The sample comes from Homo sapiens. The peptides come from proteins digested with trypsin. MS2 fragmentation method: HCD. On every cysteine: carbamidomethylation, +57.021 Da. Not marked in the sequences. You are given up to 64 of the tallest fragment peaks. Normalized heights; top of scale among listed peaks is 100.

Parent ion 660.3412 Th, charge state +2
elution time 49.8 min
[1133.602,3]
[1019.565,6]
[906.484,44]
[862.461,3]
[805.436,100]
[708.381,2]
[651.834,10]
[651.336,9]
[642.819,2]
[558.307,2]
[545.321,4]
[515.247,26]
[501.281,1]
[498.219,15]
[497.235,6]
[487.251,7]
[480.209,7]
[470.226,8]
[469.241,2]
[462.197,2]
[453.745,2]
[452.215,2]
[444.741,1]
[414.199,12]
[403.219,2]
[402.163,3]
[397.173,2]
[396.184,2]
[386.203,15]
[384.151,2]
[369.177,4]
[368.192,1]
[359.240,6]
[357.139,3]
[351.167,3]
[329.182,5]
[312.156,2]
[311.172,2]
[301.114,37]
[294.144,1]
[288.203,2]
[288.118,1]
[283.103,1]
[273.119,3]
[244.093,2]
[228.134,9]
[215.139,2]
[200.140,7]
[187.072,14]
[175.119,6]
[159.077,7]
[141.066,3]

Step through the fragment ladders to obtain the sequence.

In neutral form, the 2+ precursor at m/z 660.3412 has a mass of 1318.668 Da.

y series (read from the C-terminus; start 19.018, water plus a proton):
y1 175.119: +156.101 = R
y2 288.203: +113.084 = L/I
y3 359.240: +71.037 = A
y4 545.321: +186.081 = W
y5 708.381: +163.060 = Y
y6 805.436: +97.055 = P
y7 906.484: +101.048 = T
y8 1019.565: +113.081 = L/I
y9 1133.602: +114.037 = N
Spacing between the final y ion and MH+: 186.07 = a gap that may be W, or A + D, or E + G (this step gives no order)

b-ion series, N-terminus onward, starting at 1.007 (a proton):
b(n) 187.072: +186.065 = a gap that may be W, or A + D, or E + G (this step gives no order)
b(n) 301.114: +114.042 = N
b(n) 414.199: +113.085 = L/I
b(n) 515.247: +101.048 = T

Together the steps give <gap 186.065>NLTPYWALR, with each open stretch written as its mass. Read L as L or I.

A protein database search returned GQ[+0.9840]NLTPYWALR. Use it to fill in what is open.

The gap of 186.065 is GQ[+0.9840], calculated 186.064.
Total: 1318.667 Da calculated, 1318.668 Da from the precursor.

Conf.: 99%
Marked peaks: [(175.119, "y_1"), (288.203, "y_2"), (359.240, "y_3"), (545.321, "y_4"), (708.381, "y_5"), (805.436, "y_6"), (403.219, "y_6²⁺"), (906.484, "y_7"), (453.745, "y_7²⁺"), (1019.565, "y_8"), (1133.602, "y_9"), (187.072, "b_2"), (301.114, "b_3"), (414.199, "b_4"), (515.247, "b_5"), (444.741, "y_7-H2O²⁺"), (501.281, "y_8-H2O²⁺"), (558.307, "y_9-H2O²⁺"), (283.103, "b_3-H2O"), (396.184, "b_4-H2O"), (397.173, "b_4-NH3"), (497.235, "b_5-H2O"), (498.219, "b_5-NH3"), (159.077, "a_2"), (273.119, "a_3"), (386.203, "a_4"), (487.251, "a_5"), (651.336, "precursor-H2O²⁺"), (651.834, "precursor-NH3²⁺"), (200.140, "int. NL-CO"), (215.139, "int. LT"), (228.134, "int. NL"), (244.093, "int. Q[+0.9840]N"), (311.172, "int. NLT-H2O"), (329.182, "int. NLT")]